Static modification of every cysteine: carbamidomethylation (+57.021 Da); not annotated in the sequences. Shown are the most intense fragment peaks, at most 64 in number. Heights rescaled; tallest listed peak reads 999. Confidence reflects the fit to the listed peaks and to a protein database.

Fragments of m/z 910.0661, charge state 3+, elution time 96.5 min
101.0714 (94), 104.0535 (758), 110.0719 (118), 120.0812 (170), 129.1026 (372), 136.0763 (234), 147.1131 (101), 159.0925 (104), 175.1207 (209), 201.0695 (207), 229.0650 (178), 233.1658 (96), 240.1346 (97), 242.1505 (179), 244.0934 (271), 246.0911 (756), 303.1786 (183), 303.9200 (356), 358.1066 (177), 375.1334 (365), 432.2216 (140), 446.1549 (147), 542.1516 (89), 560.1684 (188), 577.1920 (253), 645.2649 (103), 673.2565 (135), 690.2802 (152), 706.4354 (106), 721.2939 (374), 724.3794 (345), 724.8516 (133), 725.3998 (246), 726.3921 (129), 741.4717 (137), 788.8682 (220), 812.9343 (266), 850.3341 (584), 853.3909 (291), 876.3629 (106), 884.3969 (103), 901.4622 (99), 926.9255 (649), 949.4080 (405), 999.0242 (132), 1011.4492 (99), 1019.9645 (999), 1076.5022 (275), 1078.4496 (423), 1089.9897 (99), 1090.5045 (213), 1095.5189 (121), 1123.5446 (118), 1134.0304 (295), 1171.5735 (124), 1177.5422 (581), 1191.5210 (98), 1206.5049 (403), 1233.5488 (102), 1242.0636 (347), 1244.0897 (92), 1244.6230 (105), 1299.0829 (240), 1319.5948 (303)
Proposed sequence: MNESDIWFEEKLQEVECEEQR (99%)
Mods: only the fixed ones
Mass error: -1.0 ppm
Intensity explained: 72%
Bonds covered: 18 of 20
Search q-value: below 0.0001
Organism: Mus musculus
Order not shown by the fragments: E10-K11, C17-E18
Labelled peaks: 175.1207 y1 +R | 303.1786 y2 +Q | 432.2216 y3 +E | 721.2939 y5 +CE | 850.3341 y6 +E | 949.4080 y7 +V | 1078.4496 y8 +E | 1206.5049 y9 +Q | 1319.5948 y10 +L | 788.8682 y12(2+) +EK | 853.3909 y13(2+) +E | 926.9255 y14(2+) +F | 1019.9645 y15(2+) +W | 1076.5022 y16(2+) +I | 1134.0304 y17(2+) +D | 1177.5422 y18(2+) +S | 1242.0636 y19(2+) +E | 1299.0829 y20(2+) +N | 246.0911 b2 +MN | 375.1334 b3 +E | 577.1920 b5 +SD | 690.2802 b6 +I | 876.3629 b7 +W | 1011.4492 y15-NH3(2+) | 1233.5488 y19-NH3(2+) | 229.0650 b2-NH3 | 358.1066 b3-NH3 | 560.1684 b5-NH3 | 673.2565 b6-NH3 | 242.1505 LQ internal | 244.0934 NE internal | 446.1549 NESD internal | 101.0714 immonium Q | 104.0535 immonium M | 120.0812 immonium F | 159.0925 immonium W

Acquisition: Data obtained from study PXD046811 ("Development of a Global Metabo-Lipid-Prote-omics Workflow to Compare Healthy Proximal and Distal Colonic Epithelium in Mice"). The origin of the sample is Mus musculus. Recorded for this sample: genotype: wild type; health: healthy. enzyme=trypsin. Tandem mass spectra were obtained on Q Exactive HF-X by means of HCD fragmentation.